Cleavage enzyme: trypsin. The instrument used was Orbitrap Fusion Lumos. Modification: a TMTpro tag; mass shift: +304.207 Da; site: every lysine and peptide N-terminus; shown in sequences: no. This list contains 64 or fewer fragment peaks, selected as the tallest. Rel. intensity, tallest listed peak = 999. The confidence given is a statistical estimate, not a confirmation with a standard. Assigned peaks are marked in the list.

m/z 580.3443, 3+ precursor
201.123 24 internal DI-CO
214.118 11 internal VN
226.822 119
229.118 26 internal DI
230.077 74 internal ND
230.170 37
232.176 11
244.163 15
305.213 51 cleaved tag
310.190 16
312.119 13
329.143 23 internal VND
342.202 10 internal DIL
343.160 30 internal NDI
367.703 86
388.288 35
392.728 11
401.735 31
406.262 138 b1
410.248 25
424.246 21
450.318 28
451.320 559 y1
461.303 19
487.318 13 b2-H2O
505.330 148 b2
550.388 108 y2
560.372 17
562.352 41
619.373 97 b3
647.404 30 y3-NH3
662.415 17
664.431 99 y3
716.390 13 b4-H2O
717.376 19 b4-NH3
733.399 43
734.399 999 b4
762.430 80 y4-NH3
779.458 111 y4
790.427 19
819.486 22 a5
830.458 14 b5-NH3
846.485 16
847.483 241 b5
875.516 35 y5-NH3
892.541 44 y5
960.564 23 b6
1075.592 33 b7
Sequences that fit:
  TVNDILDNVK	0.99
Modified residues: only the fixed ones | Calculated monoisotopic mass: 1738.0122 Da | Precursor mass error: -0.6 ppm | Intensity explained: 83% | Bond coverage: 9 of 9 | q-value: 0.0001 | Order taken from the database: none